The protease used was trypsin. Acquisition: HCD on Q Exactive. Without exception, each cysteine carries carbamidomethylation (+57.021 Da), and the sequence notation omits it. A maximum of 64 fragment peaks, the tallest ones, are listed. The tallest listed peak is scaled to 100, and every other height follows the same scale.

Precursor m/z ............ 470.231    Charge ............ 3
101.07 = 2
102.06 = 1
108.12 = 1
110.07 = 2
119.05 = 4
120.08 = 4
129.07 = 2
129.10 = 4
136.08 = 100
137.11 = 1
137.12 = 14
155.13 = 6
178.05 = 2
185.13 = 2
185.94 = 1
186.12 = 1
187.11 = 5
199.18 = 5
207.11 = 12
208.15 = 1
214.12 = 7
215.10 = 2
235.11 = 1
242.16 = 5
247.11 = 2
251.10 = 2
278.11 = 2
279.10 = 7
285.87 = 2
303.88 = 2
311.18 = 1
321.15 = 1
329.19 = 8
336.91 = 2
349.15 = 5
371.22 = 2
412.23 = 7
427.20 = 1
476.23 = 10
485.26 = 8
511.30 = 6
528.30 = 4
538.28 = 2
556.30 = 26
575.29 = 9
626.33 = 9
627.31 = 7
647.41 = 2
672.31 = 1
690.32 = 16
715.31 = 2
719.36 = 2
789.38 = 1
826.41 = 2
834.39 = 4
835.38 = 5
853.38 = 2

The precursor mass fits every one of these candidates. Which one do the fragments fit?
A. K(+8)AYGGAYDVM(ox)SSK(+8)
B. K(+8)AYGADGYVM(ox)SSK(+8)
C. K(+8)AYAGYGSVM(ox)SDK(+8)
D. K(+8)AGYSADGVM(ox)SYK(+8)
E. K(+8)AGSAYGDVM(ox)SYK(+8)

Pick A, K(+8)AYGGAYDVM(ox)SSK(+8). b and y ions with a match: 14 for A, 8 for B, 5 for C, 2 for D and 2 for E.

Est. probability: 99%
What each peak is: 101.07: internal-GA-CO | 129.07: internal-GA | 136.08: immonium Y | 137.12: y1-H2O | 155.13: y1 | 187.11: internal-DV-CO | 207.11: internal-AY-CO | 208.15: b2 | 215.10: internal-DV | 235.11: internal-AY | 242.16: y2 | 247.11: internal-VM(ox) | 251.10: internal-YD-CO | 278.11: internal-YGG | 279.10: internal-YD | 311.18: y3-H2O | 329.19: y3 | 349.15: internal-AYGG | 371.22: b3 | 412.23: y4-CH4SO | 427.20: y7^2 | 476.23: y4 | 485.26: b5 | 511.30: y5-CH4SO | 528.30: a6 | 538.28: b6-H2O | 556.30: b6 | 575.29: y5 | 626.33: y6-CH4SO | 672.31: y6-H2O | 690.32: y6 | 719.36: b7 | 834.39: b8 | 835.38: y7-H2O | 853.38: y7